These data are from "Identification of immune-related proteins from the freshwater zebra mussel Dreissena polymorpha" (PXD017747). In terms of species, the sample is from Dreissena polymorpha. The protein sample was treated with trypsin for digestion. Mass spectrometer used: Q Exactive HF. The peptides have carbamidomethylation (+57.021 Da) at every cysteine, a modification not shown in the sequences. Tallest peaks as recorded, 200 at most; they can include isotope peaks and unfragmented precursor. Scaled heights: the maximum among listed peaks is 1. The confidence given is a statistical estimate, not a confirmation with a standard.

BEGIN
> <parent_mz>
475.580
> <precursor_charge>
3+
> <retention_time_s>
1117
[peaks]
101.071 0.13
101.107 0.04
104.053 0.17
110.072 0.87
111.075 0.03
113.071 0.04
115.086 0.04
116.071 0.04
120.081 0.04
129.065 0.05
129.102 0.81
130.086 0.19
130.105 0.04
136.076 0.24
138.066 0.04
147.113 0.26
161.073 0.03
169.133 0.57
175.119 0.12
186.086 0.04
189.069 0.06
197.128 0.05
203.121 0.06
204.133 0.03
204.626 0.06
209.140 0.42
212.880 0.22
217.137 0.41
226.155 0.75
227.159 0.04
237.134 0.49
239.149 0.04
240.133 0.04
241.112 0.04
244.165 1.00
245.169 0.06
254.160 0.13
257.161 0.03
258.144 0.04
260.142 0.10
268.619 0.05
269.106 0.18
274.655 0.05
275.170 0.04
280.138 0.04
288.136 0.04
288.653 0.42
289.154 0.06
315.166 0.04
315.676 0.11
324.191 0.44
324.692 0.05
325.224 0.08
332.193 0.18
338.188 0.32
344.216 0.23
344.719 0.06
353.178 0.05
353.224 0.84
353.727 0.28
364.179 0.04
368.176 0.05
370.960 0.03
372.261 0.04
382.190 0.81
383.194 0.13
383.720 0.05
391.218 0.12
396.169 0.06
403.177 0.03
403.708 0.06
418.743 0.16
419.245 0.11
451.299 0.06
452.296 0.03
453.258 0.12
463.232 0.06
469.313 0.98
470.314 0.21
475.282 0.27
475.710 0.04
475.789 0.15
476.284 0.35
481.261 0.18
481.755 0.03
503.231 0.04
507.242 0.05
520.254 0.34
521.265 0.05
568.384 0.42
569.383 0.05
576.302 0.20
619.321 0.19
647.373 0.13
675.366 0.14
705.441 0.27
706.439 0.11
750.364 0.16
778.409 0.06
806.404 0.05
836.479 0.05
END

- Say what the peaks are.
  - y1 +K, 147.11
- y2 +Q, 275.17
- y3 +G, 332.19
- y4 +M, 463.23
- y5 +G, 520.25
- y6 +V, 619.32
- y7 +M, 750.36
- b2 +PR, 254.16
- b3 +H, 391.22
- b4^2 +Q, 260.14
- b5 +G, 576.30
- b5^2, 288.65
- b6 +V, 675.37
- b6^2, 338.19
- b7 +M, 806.40
- b7^2, 403.71
- b9^2 +VG, 481.76
- y1-18, 129.10
- y1-17, 130.09
- y2-18, 257.16
- y2-17, 258.14
- y3-17, 315.17
- y5-17, 503.23
- b2-17, 237.13
- b5-17^2, 280.14
- a6, 647.37
- a7, 778.41
- internal GVM, 288.14
- imm. Q, 101.07
- imm. K, 101.11
- imm. M, 104.05
- imm. H, 110.07
- imm. H isotope, 111.08
- y1-18 isotope, 130.11
- b5^2 isotope, 289.15

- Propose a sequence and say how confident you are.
  - PRHQGVMVGMGQK | 0.99